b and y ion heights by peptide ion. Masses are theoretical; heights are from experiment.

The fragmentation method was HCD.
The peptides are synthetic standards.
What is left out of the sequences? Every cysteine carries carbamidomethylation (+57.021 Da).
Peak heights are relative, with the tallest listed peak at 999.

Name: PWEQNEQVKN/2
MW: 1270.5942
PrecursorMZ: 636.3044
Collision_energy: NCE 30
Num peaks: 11
133.061 999 y1
261.156 470 y2
284.139 420 b2
413.182 150 b3
541.241 140 b4
784.326 110 b6
859.427 160 y7
912.385 180 b7
988.469 470 y8
1011.453 130 b8
1174.549 130 y9

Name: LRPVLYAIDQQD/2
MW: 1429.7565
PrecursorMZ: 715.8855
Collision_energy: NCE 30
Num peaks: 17
134.045 80 y1
262.103 500 y2
270.192 200 b2
371.734 60 b6++
390.162 80 y3
407.253 230 b7++
463.795 100 b8++
466.314 130 b4
505.189 100 y4
521.308 50 b9++
579.398 320 b5
649.367 150 b11++
742.461 519 b6
813.498 859 b7
926.582 999 b8
1041.609 759 b9
1169.668 470 b10

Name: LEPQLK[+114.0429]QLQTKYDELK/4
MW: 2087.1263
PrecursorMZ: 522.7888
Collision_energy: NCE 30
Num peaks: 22
147.113 70 y1
243.134 210 b2
260.197 100 y2
389.239 20 y3
448.740 20 y7++
503.275 10 y11+++
504.266 40 y4
512.769 20 y8++
540.970 20 y12+++
569.311 40 y9++
581.329 30 b5
616.007 999 y14+++
633.340 50 y10++
647.362 10 b10++
667.330 40 y5
754.409 70 y11++
795.425 20 y6
810.951 90 y12++
850.454 20 b13++
874.981 20 y13++
896.472 40 y7
1024.531 20 y8

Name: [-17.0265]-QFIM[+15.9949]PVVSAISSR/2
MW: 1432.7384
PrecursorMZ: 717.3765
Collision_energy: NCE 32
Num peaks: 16
175.119 30 y1
259.108 10 b2
262.151 20 y2
349.183 80 y3
372.192 509 b3
458.267 70 y9++
462.267 40 y4
519.227 210 b4
531.784 100 y10++
533.304 60 y5
620.336 340 y6
715.348 40 b6
719.405 280 y7
818.473 60 y8
915.526 999 y9
1062.561 40 y10

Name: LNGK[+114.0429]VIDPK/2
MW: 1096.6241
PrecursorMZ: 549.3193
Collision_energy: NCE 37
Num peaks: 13
147.113 190 y1
228.134 70 b2
244.166 999 y2
285.156 30 b3
359.193 50 y3
472.277 50 y4
527.294 40 b4
571.345 80 y5
626.362 30 b5
813.483 20 y6
854.473 20 b7
870.504 60 y7
984.547 30 y8

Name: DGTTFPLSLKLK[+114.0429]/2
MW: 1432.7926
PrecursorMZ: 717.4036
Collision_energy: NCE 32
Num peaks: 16
173.056 20 b2
261.156 70 y1
274.103 60 b3
374.240 90 y2
375.151 40 b4
456.797 160 y7++
502.335 170 y3
522.219 30 b5
530.332 60 y8++
615.419 80 y4
702.451 190 y5
815.535 80 y6
912.588 999 y7
1059.656 130 y8
1160.704 30 y9
1173.651 10 b11

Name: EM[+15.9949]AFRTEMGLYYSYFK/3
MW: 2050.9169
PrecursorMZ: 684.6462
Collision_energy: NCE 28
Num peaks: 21
147.113 200 y1
277.085 100 b2
294.181 300 y2
354.174 60 y5++
435.705 90 y6++
441.195 20 b7++
457.245 140 y3
492.247 20 y7++
535.226 30 b9++
544.277 470 y4
707.340 769 y5
779.374 140 y12++
852.908 200 y13++
870.403 999 y6
881.382 90 b7
888.427 679 y14++
983.487 170 y7
1040.509 410 y8
1069.444 150 b9
1171.549 110 y9
1182.528 80 b10

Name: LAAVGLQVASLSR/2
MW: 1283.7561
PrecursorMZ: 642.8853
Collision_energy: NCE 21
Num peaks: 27
175.119 60 y1
185.128 230 b2
256.166 549 b3
262.151 170 y2
355.234 519 b4
375.235 90 y3
412.255 170 b5
462.267 420 y4
465.772 20 y9++
515.306 320 y10++
525.340 270 b6
533.304 430 y5
550.825 679 y11++
586.343 110 y12++
632.373 370 y6
653.398 190 b7
752.466 180 b8
760.431 470 y7
823.504 180 b9
873.515 200 y8
910.536 30 b10
930.537 999 y9
1023.620 30 b11
1029.605 180 y10
1100.642 120 y11
1110.652 20 b12
1171.679 20 y12